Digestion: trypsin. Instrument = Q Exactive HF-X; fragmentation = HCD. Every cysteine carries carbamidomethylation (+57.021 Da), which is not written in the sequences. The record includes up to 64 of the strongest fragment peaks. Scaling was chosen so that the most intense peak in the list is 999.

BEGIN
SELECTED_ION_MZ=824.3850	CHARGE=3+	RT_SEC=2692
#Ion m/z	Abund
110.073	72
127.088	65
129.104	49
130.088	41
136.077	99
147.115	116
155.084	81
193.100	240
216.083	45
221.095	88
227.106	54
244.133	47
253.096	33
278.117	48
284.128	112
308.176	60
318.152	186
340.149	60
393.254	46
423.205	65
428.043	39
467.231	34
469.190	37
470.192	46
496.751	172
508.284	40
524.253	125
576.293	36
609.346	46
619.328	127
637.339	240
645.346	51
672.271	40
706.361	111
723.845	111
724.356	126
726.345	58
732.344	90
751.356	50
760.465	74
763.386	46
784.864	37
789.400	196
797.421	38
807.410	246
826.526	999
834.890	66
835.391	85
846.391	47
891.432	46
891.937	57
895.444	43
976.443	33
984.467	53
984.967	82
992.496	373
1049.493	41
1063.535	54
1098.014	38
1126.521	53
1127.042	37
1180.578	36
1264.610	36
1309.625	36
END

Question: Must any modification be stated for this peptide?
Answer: The answer is no.

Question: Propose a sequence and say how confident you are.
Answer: {"GYGPEGEITSTDSNAPSYHDFVK": "high, 99%"}

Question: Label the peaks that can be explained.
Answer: y(8) = 992.496 | a(2) = 193.100 | y(8)^2 = 496.751 | y(1) = 147.115 | int. GPE = 284.128 | Imm-Y = 136.077 | b(2) = 221.095 | y(15)^2 isotope = 835.391 | y(18)^2 isotope = 984.967 | Imm-H = 110.073 | y(15)^2 = 834.890 | y(16)^2 isotope = 891.937 | y(9) = 1063.535 | y(18)^2 = 984.467 | y(5) = 645.346 | y(1)-H2O = 129.104 | b(3) = 278.117 | y(3) = 393.254 | y(16)^2 = 891.432 | y(7) = 895.444 | y(1)-NH3 = 130.088 | y(4) = 508.284 | b(7)-H2O = 672.271 | y(11) = 1264.610
Probably co-isolated: MAHEETGFGIWQDK, charge 2, m/z 824.89; its peaks: b(3) = 340.149 | b(4) = 469.190 | y(10) = 1180.578 | y(11) = 1309.625